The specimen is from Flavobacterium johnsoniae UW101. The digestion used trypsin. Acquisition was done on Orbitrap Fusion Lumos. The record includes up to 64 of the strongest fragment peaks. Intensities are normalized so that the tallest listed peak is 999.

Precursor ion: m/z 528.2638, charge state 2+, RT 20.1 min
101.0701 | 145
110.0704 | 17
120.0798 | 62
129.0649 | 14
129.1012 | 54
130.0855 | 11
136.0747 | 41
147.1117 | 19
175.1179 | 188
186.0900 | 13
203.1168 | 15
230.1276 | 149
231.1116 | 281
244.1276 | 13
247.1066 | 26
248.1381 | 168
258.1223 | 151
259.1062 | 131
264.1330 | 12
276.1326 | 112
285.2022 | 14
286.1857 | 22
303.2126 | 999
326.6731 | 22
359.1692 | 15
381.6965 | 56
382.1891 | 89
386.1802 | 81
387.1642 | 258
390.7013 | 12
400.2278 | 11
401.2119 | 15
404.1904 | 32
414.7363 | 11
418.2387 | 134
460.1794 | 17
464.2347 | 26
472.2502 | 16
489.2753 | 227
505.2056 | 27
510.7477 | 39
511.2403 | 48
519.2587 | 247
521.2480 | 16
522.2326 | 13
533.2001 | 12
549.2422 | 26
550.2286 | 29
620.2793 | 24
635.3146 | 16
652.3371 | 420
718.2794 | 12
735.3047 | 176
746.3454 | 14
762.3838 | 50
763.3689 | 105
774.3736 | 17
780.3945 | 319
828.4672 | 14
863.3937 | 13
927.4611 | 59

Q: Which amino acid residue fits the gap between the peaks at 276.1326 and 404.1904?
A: With a residue mass of 128.0586, glutamine (Q) matches the gap of 128.0578.

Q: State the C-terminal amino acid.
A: It is arginine (R).

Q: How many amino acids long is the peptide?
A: The peptide is 8 residues long.

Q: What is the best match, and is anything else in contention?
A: QFQYADKR (99%)

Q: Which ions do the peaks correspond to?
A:
303.21,y2
652.34,y5
780.39,y6
387.16,b3-NH3
519.26,prec-H2O^2+
489.28,y4
175.12,y1
735.30,b6-H2O
248.14,a2
258.12,b2-H2O
101.07,a1
418.24,y3
259.11,b2-NH3
276.13,b2
763.37,y6-NH3
382.19,y6-NH3^2+
386.18,b3-H2O
120.08,immonium F
927.46,y7
381.70,y6-H2O^2+
762.38,y6-H2O
136.07,immonium Y
404.19,b3
550.23,b4-NH3
464.23,y7^2+
549.24,b4-H2O
620.28,b5-H2O
326.67,y5^2+
286.19,y2-NH3
635.31,y5-NH3
472.25,y4-NH3
401.21,y3-NH3
285.20,y2-H2O
244.13,DK internal
863.39,b7-H2O
390.70,y6^2+
400.23,y3-H2O

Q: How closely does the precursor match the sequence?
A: Theoretical m/z 528.2671; mass error -6.2 ppm.

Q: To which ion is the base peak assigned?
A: Ion: y2. m/z: 303.2126. Corresponds to the last 2 residues (KR), charge 1+.

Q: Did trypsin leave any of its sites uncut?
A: It contains 1, located after K7.

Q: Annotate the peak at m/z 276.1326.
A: Ion: b2. m/z: 276.1326. Corresponds to the first 2 residues (QF), charge 1+.